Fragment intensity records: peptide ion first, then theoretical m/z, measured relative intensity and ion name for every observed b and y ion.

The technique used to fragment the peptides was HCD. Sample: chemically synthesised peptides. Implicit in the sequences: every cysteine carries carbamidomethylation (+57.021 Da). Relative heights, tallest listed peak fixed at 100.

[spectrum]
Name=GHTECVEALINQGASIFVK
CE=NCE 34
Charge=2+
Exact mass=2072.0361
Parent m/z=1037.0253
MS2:
  147.1128 , 35 [y1]
  195.0876 , 100 [b2]
  246.1812 , 16 [y2]
  296.1353 , 29 [b3]
  393.2496 , 28 [y3]
  425.1779 , 24 [b4]
  593.3657 , 25 [y5]
  721.4243 , 22 [y7]
  884.3567 , 29 [b8]
  997.4407 , 26 [b9]
  1076.6099 , 19 [y10]
  1110.5248 , 23 [b10]
  1389.7737 , 16 [y13]

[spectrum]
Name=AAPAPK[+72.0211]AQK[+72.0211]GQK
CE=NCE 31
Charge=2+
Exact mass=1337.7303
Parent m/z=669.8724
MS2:
  143.0815 , 5 [b2]
  147.1128 , 8 [y1]
  240.1343 , 19 [b3]
  275.1714 , 1 [y2]
  311.1714 , 7 [b4]
  332.1928 , 4 [y3]
  408.2242 , 1 [b5]
  466.2640 , 4 [y7^2]
  514.7904 , 100 [y8^2]
  532.3090 , 2 [y4]
  550.3090 , 7 [y9^2]
  598.8353 , 30 [y10^2]
  608.3402 , 8 [b6]
  634.3539 , 6 [y11^2]
  660.3675 , 4 [y5]
  679.3774 , 1 [b7]
  731.4046 , 10 [y6]
  807.4359 , 1 [b8]
  931.5207 , 2 [y7]
  1007.5520 , 1 [b9]
  1028.5735 , 39 [y8]
  1064.5735 , 1 [b10]
  1099.6106 , 5 [y9]
  1196.6633 , 4 [y10]

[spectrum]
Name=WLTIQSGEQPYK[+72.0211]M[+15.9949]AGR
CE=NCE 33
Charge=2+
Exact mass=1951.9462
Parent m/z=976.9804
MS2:
  175.1190 , 15 [y1]
  232.1404 , 14 [y2]
  300.1707 , 88 [b2]
  303.1775 , 25 [y3]
  401.2183 , 85 [b3]
  450.2129 , 25 [y4]
  514.3024 , 4 [b4]
  642.3610 , 3 [b5]
  650.3290 , 14 [y5]
  813.3923 , 4 [y6]
  910.4451 , 100 [y7]
  915.4570 , 4 [b8]
  1038.5037 , 27 [y8]
  1140.5684 , 8 [b10]
  1224.5677 , 37 [y10]
  1311.5997 , 67 [y11]
  1439.6583 , 43 [y12]
  1552.7424 , 11 [y13]
  1653.7900 , 17 [y14]

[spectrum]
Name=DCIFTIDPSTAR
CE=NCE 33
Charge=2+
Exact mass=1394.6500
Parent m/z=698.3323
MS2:
  175.1190 , 6 [y1]
  246.1561 , 3 [y2]
  276.0649 , 55 [b2]
  347.2037 , 1 [y3]
  389.1489 , 13 [b3]
  434.2358 , 1 [y4]
  531.2885 , 100 [y5]
  536.2173 , 1 [b4]
  637.2650 , 1 [b5]
  646.3155 , 14 [y6]
  759.3995 , 12 [y7]
  860.4472 , 31 [y8]
  1007.5156 , 46 [y9]
  1120.5997 , 10 [y10]

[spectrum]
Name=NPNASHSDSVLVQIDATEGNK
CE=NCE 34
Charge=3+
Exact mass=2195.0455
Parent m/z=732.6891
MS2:
  147.1128 , 27 [y1]
  212.1030 , 11 [b2]
  261.1557 , 17 [y2]
  318.1772 , 38 [y3]
  412.1701 , 8 [b8^2]
  447.2198 , 26 [y4]
  455.6861 , 37 [b9^2]
  505.2203 , 23 [b10^2]
  548.2675 , 38 [y5]
  561.7623 , 17 [b11^2]
  619.3046 , 49 [y6]
  621.2739 , 7 [b6]
  734.3315 , 100 [y7]
  823.3329 , 12 [b8]
  847.4156 , 91 [y8]
  910.3649 , 50 [b9]
  975.4742 , 67 [y9]
  1009.4333 , 98 [b10]
  1074.5426 , 38 [y10]
  1122.5175 , 78 [b11]
  1187.6266 , 9 [y11]
  1221.5858 , 31 [b12]

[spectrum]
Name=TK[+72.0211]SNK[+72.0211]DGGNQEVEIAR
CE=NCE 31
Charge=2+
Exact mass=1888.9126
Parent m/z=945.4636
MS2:
  175.1190 , 55 [y1]
  246.1561 , 65 [y2]
  302.1711 , 100 [b2]
  359.2401 , 30 [y3]
  389.2031 , 33 [b3]
  488.2827 , 58 [y4]
  503.2460 , 16 [b4]
  587.3511 , 26 [y5]
  652.2917 , 1 [b11^2]
  694.3442 , 5 [y12^2]
  703.3621 , 18 [b5]
  716.3937 , 27 [y6]
  751.3657 , 1 [y13^2]
  794.8817 , 3 [y14^2]
  818.3890 , 11 [b6]
  844.4523 , 14 [y7]
  858.4078 , 4 [b15^2]
  875.4105 , 2 [b7]
  894.9398 , 4 [y15^2]
  932.4319 , 1 [b8]
  958.4952 , 22 [y8]
  1015.5167 , 23 [y9]
  1046.4749 , 2 [b9]
  1072.5382 , 70 [y10]
  1174.5334 , 1 [b10]
  1187.5651 , 67 [y11]
  1303.5760 , 1 [b11]
  1387.6812 , 21 [y12]
  1501.7241 , 13 [y13]
  1531.6870 , 2 [b13]
  1588.7561 , 52 [y14]
  1644.7711 , 1 [b14]

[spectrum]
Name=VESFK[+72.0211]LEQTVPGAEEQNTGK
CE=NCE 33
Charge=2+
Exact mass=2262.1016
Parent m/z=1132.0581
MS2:
  147.1128 , 4 [y1]
  229.1183 , 8 [b2]
  316.1503 , 5 [b3]
  419.2249 , 5 [y4]
  547.2834 , 7 [y5]
  663.3348 , 6 [b5]
  676.3260 , 9 [y6]
  776.4189 , 6 [b6]
  876.4058 , 5 [y8]
  1030.4800 , 100 [y10]
  1030.4945 , 100 [b18^2]
  1230.5961 , 5 [y12]
  1487.6973 , 7 [y14]

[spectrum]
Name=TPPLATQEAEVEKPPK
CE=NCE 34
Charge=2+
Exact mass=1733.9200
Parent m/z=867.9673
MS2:
  147.1128 , 68 [y1]
  199.1077 , 51 [b2]
  296.1605 , 48 [b3]
  409.2445 , 51 [b4]
  581.3293 , 28 [b6]
  838.4305 , 100 [b8]

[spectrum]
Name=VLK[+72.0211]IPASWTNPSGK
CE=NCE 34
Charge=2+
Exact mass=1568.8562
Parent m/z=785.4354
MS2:
  147.1128 , 2 [y1]
  204.1343 , 2 [y2]
  213.1598 , 7 [b2]
  291.1663 , 1 [y3]
  388.2191 , 16 [y4]
  413.2758 , 87 [b3]
  502.2620 , 9 [y5]
  522.7591 , 4 [y10^2]
  526.3599 , 3 [b4]
  603.3097 , 9 [y6]
  789.3890 , 4 [y7]
  876.4210 , 10 [y8]
  947.4581 , 4 [y9]
  1044.5109 , 100 [y10]
  1157.5950 , 14 [y11]
  1357.7111 , 3 [y12]

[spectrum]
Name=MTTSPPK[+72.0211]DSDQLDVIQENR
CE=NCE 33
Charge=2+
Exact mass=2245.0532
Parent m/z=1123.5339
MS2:
  175.1190 , 13 [y1]
  233.0954 , 12 [b2]
  289.1619 , 21 [y2]
  418.2045 , 10 [y3]
  546.2631 , 29 [y4]
  659.3471 , 24 [y5]
  758.4155 , 47 [y6]
  864.9236 , 17 [y14^2]
  873.4424 , 19 [y7]
  913.4500 , 100 [y15^2]
  986.5266 , 18 [y8]
  1114.5851 , 27 [y9]
  1229.6121 , 10 [y10]
  1316.6440 , 34 [y11]
  1431.6710 , 27 [y12]
  1631.7871 , 6 [y13]
  1728.8398 , 24 [y14]
  1825.8927 , 11 [y15]

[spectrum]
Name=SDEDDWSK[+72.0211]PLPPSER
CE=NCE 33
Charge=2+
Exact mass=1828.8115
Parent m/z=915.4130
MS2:
  175.1190 , 12 [y1]
  203.0663 , 6 [b2]
  304.1616 , 2 [y2]
  332.1089 , 4 [b3]
  391.1936 , 2 [y3]
  447.1358 , 3 [b4]
  488.2463 , 8 [y4]
  498.2797 , 1 [y8^2]
  518.1987 , 1 [b8^2]
  562.1627 , 8 [b5]
  585.2991 , 78 [y5]
  698.3832 , 3 [y6]
  748.2421 , 5 [b6]
  795.4359 , 100 [y7]
  835.2740 , 3 [b7]
  995.5520 , 17 [y8]
  1035.3901 , 2 [b8]
  1082.5841 , 32 [y9]
  1132.4429 , 1 [b9]
  1268.6633 , 7 [y10]
  1383.6903 , 3 [y11]
  1498.7173 , 2 [y12]

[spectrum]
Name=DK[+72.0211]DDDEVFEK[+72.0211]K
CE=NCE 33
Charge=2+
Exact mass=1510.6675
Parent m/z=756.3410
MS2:
  147.1128 , 23 [y1]
  316.1503 , 51 [b2]
  347.2289 , 97 [y2]
  431.1772 , 25 [b3]
  476.2715 , 32 [y3]
  546.2042 , 13 [b4]
  623.3399 , 69 [y4]
  661.2311 , 9 [b5]
  722.4083 , 33 [y5]
  790.2737 , 5 [b6]
  851.4509 , 17 [y6]
  889.3422 , 6 [b7]
  966.4778 , 12 [y7]
  1081.5048 , 35 [y8]
  1196.5317 , 100 [y9]